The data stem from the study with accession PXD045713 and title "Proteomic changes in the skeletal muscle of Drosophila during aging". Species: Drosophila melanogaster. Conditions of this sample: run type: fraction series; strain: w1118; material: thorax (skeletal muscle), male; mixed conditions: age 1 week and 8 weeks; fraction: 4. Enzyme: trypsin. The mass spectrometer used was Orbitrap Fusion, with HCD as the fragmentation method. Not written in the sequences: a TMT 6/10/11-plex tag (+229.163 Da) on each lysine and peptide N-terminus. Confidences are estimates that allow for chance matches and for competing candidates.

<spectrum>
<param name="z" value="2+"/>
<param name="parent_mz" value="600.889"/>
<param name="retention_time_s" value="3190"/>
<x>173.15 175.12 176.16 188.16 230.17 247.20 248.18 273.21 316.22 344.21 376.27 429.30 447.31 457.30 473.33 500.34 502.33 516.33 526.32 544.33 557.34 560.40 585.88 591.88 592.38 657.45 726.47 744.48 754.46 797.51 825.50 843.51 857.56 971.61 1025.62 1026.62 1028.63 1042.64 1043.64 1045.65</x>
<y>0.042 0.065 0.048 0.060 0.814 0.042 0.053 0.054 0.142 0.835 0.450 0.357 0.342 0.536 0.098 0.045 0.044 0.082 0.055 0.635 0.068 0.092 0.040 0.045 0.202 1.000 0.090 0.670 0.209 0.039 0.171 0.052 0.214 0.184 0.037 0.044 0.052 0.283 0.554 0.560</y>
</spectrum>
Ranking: {"NISPLAK": 0.99}
Mods: only the fixed ones | Elemental formula: C49[13C]8H99N11[15N]2O14 | Theoretical neutral mass: 1199.7644 Da | Intensity explained: 74% | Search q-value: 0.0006 | Stretches of unproven order: none
Ion assignments:
mz,ion
376.27,y1
447.31,y2
560.40,y3
657.45,y4
744.48,y5
857.56,y6
344.21,b1
457.30,b2
544.33,b3
754.46,b5
825.50,b6
726.47,y5-H2O
526.32,b3-H2O
316.22,a1
429.30,a2
516.33,a3
797.51,a6
591.88,parent-H2O++
592.38,parent-NH3++
230.17,tag ion